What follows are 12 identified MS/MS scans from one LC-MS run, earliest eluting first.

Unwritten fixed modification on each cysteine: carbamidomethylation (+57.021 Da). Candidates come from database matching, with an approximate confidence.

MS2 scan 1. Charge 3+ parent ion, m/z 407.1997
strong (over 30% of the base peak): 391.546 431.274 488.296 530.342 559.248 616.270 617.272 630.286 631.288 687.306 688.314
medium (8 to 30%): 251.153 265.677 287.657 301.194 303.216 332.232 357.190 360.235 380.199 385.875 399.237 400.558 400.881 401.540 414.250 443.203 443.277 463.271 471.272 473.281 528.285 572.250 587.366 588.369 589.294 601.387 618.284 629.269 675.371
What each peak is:
* 332.232 = y3 +GKK
* 463.271 = y4 +M
* 443.203 = b4
* 572.250 = b5 +E
* 629.269 = b6 +G
* 287.657 = y5-NH3++
* 380.199 = y7-H2O++
Proposed peptide: NRGDEGQMGKK, probability 0.90
PTMs: none; Bond coverage: 5 of 10; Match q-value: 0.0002

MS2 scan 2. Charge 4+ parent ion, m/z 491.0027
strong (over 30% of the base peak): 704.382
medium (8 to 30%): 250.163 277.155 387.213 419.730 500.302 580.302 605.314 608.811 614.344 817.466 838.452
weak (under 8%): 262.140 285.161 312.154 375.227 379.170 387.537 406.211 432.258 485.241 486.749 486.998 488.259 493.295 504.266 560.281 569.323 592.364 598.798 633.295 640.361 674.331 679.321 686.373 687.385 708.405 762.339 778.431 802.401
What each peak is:
* 432.258 = y4
* 285.161 = y5++ +H
* 838.452 = y8 +PAT
* 419.730 = y8++
* 488.259 = y9++ +H
* 580.302 = y11++ +PS
* 608.811 = y12++ +G
* 406.211 = y12+++
* 674.331 = y13++ +M
* 387.213 = b3 +RMV
* 500.302 = b4 +I
* 614.344 = b5 +N
* 802.401 = b7 +MG
* 486.749 = precursor-NH3++++
* 379.170 = int GPSH
* 486.998 = precursor-NH3++++ isotope
Proposed peptide: RMVINMGPSHPATHGTVR, probability 0.99
PTMs: none; Bond coverage: 9 of 17; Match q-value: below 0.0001; Taxon: Myxococcus xanthus
Probably co-isolated: YIVTELDK (2+), giving y2 262.140, b2 277.155, y4 504.266, y5 605.314, y6 704.382, y7 817.466

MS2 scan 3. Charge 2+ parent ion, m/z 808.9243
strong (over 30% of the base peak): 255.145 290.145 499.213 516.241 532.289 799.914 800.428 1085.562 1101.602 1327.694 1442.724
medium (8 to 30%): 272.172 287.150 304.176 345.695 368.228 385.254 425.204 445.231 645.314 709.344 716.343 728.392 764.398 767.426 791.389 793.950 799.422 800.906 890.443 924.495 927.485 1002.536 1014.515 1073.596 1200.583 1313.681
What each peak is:
* 290.145 = y2 +DR
* 516.241 = y4 +PE
* 728.392 = y6 +LV
* 927.485 = y8 +AQ
* 1014.515 = y9 +S
* 1085.562 = y10 +A
* 1200.583 = y11 +D
* 1313.681 = y12 +I
* 304.176 = b2 +FR
* 532.289 = b4 +ID
* 445.231 = b8++
* 1002.536 = b9 +L
* 1101.602 = b10 +V
* 1327.694 = b12 +PE
* 1442.724 = b13 +D
* 499.213 = y4-NH3
* 287.150 = b2-NH3
* 799.914 = precursor-H2O++
Proposed peptide: FRIDASAQLVPEDR, probability 0.99
PTMs: none; Bond coverage: 10 of 13; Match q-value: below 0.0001

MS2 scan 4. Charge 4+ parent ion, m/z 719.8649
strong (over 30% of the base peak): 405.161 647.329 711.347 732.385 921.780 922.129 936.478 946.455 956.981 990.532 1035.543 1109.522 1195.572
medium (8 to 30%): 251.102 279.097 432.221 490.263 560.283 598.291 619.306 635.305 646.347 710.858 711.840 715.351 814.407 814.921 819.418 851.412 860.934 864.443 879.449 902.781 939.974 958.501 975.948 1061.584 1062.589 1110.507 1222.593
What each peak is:
* 432.221 = y3 +QER
* 646.347 = y5 +TI
* 946.455 = y8 +GQD
* 1109.522 = y9 +Y
* 1222.593 = y10 +L
* 956.981 = y17++
* 819.418 = y22+++
* 902.781 = y24+++ +SY
* 921.780 = y25+++ +G
Proposed peptide: LGSYACALKPGSLAHQLYGQDTIQER, probability 0.90
PTMs: only the fixed ones; Bond coverage: 9 of 25; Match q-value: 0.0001; Taxon: Myxococcus xanthus

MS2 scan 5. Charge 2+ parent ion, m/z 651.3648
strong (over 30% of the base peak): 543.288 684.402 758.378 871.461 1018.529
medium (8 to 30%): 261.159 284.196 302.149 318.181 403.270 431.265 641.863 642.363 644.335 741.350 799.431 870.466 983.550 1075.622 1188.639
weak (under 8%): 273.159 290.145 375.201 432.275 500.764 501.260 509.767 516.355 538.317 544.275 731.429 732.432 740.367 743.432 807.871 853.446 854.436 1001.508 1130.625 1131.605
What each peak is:
* 290.145 = y2 +DR
* 543.288 = y5 +PGV
* 644.335 = y6 +T
* 758.378 = y7 +N
* 871.461 = y8 +I
* 1018.529 = y9 +F
* 509.767 = y9++
* 1131.605 = y10 +I
* 1188.639 = y11 +G
* 284.196 = b3 +IGI
* 431.265 = b4 +F
* 740.367 = y7-H2O
* 741.350 = y7-NH3
* 853.446 = y8-H2O
* 854.436 = y8-NH3
* 1001.508 = y9-NH3
* 500.764 = y9-H2O++
* 501.260 = y9-NH3++
* 403.270 = a4
* 642.363 = precursor-H2O++
* 261.159 = int IF
* 318.181 = int GIF
* 375.201 = int FIN
Proposed peptide: IGIFINTPGVDR, probability 0.99
PTMs: none; Bond coverage: 8 of 11; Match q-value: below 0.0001; Taxon: Myxococcus xanthus
Probably co-isolated: ATFIADPEGIIR (2+), giving y6 684.402, y7 799.431, y8 870.466, y9 983.550, y10 1130.625

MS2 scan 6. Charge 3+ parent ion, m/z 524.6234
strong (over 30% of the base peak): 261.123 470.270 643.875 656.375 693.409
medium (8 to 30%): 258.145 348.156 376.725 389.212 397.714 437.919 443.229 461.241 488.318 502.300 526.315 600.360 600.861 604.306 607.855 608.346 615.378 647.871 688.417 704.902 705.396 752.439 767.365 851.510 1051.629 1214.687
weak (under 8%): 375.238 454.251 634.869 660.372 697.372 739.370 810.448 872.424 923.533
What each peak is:
* 389.212 = y3 +NQK
* 502.300 = y4 +I
* 615.378 = y5 +L
* 752.439 = y6 +H
* 376.725 = y6++
* 851.510 = y7 +V
* 1051.629 = y9 +SL
* 526.315 = y9++
* 1214.687 = y10 +Y
* 607.855 = y10++
* 656.375 = y11++ +P
* 437.919 = y11+++
* 704.902 = y12++ +P
* 470.270 = y12+++
* 261.123 = b2 +YP
* 258.145 = y2-NH3
* 647.871 = y11-NH3++
* 348.156 = int PYS
* 461.241 = int PYSL
Proposed peptide: YPPYSLVHLINQK, probability 0.99
PTMs: none; Bond coverage: 9 of 12; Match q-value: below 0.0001; Taxon: Myxococcus xanthus

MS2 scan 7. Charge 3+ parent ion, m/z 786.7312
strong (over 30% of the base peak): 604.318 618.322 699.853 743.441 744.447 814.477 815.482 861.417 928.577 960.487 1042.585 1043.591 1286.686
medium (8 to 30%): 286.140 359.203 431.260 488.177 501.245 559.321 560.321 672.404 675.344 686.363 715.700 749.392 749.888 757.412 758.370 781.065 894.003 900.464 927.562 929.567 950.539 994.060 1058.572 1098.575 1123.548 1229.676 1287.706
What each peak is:
* 675.344 = y7
* 861.417 = y8 +W
* 960.487 = y9 +V
* 1123.548 = y10 +Y
* 1098.575 = b9
* 618.322 = b10++ +H
* 699.853 = b11++ +Y
* 749.392 = b12++ +V
* 781.065 = precursor-NH3+++
* 749.888 = b12++ isotope
Proposed peptide: RQELTLLEDHYVWASGEGVR, probability 0.90
PTMs: none; Bond coverage: 5 of 19; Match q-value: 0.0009; Taxon: Myxococcus xanthus
Probably co-isolated: GVEGWDIAALQQGVK (2+), giving b3 286.140, y4 431.260, y5 559.321, y6 672.404, y7 743.441, y8 814.477, y9 927.562, y10 1042.585

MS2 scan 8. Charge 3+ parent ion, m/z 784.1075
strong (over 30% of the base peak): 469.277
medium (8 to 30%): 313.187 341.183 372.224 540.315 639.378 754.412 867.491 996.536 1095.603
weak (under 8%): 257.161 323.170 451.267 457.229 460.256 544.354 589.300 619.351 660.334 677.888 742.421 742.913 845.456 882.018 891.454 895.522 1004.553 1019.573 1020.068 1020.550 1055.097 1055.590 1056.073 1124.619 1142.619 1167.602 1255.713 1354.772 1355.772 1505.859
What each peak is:
* 372.224 = y3 +PQK
* 469.277 = y4 +P
* 540.315 = y5 +A
* 639.378 = y6 +V
* 754.412 = y7 +D
* 867.491 = y8 +L
* 996.536 = y9 +E
* 1095.603 = y10 +V
* 1505.859 = y14
* 1019.573 = y19++
* 1055.097 = y20++ +A
* 313.187 = b4
* 460.256 = b5 +F
* 589.300 = b6 +E
* 660.334 = b7 +A
* 845.456 = b9 +GK
* 1055.590 = b11 +PL
* 1142.619 = b12 +S
* 1255.713 = b13 +I
* 1354.772 = b14 +V
* 677.888 = b14++
* 742.421 = b15++ +E
* 257.161 = y2-H2O
* 451.267 = y4-H2O
* 1124.619 = b12-H2O
* 619.351 = b13-H2O++
* 323.170 = int PPQ
* 457.229 = int VELD
* 1020.068 = y19++ isotope
* 1355.772 = b14 isotope
Proposed peptide: AAVAFEAGKPLSIVELDVAPPQK, probability 0.99
PTMs: none; Bond coverage: 16 of 22; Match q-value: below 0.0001; Taxon: Myxococcus xanthus

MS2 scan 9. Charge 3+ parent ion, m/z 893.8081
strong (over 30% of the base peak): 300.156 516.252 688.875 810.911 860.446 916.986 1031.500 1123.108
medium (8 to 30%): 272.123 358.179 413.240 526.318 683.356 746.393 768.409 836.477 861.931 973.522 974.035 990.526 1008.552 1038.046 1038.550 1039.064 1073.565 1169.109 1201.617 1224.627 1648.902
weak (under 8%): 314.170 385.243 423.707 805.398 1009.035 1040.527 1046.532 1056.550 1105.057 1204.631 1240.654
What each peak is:
* 805.398 = y7
* 1031.500 = y9 +PE
* 516.252 = y9++
* 1201.617 = y11 +GL
* 1169.109 = y21++
* 1204.631 = y22++ +A
* 272.123 = b3 +EAA
* 1008.552 = b10
* 683.356 = b13++ +PLM[Oxidation]
* 768.409 = b15++ +LG
* 1648.902 = b16 +L
* 990.526 = b10-H2O
* 300.156 = int GLE
* 358.179 = int PLM[Oxidation]
Proposed peptide: EAAAGLERPLPLM[Oxidation]LGLPEETELSAR, probability 0.90
PTMs: oxidation on M13; Bond coverage: 8 of 24; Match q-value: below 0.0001; Taxon: Myxococcus xanthus

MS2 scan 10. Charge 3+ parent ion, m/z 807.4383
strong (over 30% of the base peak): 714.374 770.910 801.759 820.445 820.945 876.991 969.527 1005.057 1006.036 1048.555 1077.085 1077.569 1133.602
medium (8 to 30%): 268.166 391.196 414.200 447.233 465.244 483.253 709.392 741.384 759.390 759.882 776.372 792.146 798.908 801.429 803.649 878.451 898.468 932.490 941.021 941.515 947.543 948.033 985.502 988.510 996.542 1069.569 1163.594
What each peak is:
* 714.374 = y12++
* 770.910 = y13++ +I
* 820.445 = y14++ +V
* 876.991 = y15++ +L
* 941.021 = y16++ +Q
* 969.527 = y17++ +G
* 1005.057 = y18++ +A
* 1048.555 = y19++ +S
* 1077.085 = y20++ +G
* 1133.602 = y21++ +L
* 268.166 = b3 +GPL
* 483.253 = b6 +GSA
* 932.490 = y16-NH3++
* 996.542 = y18-NH3++
* 465.244 = b6-H2O
* 801.429 = precursor-H2O+++
* 801.759 = precursor-NH3+++
* 820.945 = y14++ isotope
* 941.515 = y16++ isotope
Proposed peptide: GPLGSAGQLVIPIGTPMEEIERR, probability 0.90
PTMs: none; Bond coverage: 10 of 22; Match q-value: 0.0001

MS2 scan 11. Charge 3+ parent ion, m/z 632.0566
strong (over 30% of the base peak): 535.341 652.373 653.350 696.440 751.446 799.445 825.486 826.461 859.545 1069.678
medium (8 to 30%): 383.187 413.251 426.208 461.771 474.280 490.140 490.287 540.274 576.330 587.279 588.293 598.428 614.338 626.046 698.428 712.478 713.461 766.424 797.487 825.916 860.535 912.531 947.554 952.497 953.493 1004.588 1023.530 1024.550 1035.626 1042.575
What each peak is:
* 598.428 = y5
* 712.478 = y6 +N
* 859.545 = y7 +F
* 1069.678 = y9 +PL
* 535.341 = y9++
* 696.440 = b6
* 825.486 = b7 +E
* 413.251 = b7++
* 461.771 = b8++ +P
* 1035.626 = b9 +L
* 797.487 = a7
* 626.046 = precursor-H2O+++
Proposed peptide: LRLELAEPLFNPLLKK, probability 0.90
PTMs: none; Bond coverage: 6 of 15; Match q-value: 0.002

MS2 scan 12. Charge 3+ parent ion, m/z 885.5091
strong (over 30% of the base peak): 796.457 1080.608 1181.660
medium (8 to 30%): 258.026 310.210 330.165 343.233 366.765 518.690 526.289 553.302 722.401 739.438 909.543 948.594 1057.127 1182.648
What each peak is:
* 343.233 = y3 +VPK
* 739.438 = y7
* 796.457 = y8 +G
* 909.543 = y9 +I
* 1080.608 = y11 +GN
* 1181.660 = y12 +T
* 330.165 = b3 +TVE
* 526.289 = b5 +PV
* 722.401 = b7 +PV
* 948.594 = b9 +LL
Proposed peptide: TVEPVPVLLAGVLNATGNIGPAEVVPK, probability 0.90
PTMs: none; Bond coverage: 10 of 26; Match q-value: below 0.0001

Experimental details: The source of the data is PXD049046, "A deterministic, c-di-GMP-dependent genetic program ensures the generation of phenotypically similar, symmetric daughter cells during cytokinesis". Source organism: Myxococcus xanthus. The study asks how the diguanylate cyclase DmxA is recruited to the cell division site in Myxococcus xanthus and how its cytokinesis-timed c-di-GMP burst yields phenotypically similar daughter cells. Proximity labelling with miniTurbo-tagged baits (DmxA, FtsK) versus an sfGFP-miniTurbo control was used in cephalexin-treated cells to find divisome partners. Sample details: material: cells; treatment: biotin 100 µM and cephalexin 35 µg/ml; time: 4 h; medium: 1% CTT liquid medium; extract: streptavidin enrichment of biotinylated proteins, on-bead tryptic digest. enzyme=trypsin. The peptide ions were fragmented by HCD; the mass spectrometer was Orbitrap Exploris 480.